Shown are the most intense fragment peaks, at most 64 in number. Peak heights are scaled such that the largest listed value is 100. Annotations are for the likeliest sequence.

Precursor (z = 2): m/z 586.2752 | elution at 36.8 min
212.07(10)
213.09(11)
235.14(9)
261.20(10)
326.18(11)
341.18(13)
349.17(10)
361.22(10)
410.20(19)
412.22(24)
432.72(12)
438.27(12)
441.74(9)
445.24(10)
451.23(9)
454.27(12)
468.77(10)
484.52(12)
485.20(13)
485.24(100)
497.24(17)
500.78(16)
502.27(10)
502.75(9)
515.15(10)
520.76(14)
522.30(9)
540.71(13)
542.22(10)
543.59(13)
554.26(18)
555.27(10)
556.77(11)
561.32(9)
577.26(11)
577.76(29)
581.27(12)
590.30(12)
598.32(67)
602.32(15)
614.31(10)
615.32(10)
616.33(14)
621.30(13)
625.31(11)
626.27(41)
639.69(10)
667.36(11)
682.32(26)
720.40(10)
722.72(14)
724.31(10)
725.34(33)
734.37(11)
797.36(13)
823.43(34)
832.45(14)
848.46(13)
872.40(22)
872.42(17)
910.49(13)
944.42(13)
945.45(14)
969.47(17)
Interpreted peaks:
349.17	y3
485.24	y8²⁺
520.76	y9²⁺
577.26	p-H2O²⁺
577.76	p-NH3²⁺
621.30	internal-PFVNY
626.27	y5
725.34	y6
872.42	y7
969.47	y8
Peptide: MAPFVNYSDK (99%)
Mods: none; Calculated mass: 1170.5379 Da; Precursor mass error: -1.8 ppm; Intensity explained: 28%; Bonds covered: 6 of 9

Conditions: The sample originates from Phocaeicola dorei CL02T00C15. Conditions of this sample: strain: CL02T00C15; medium: SAB+ broth. Digested with trypsin. MS used: timsTOF Pro.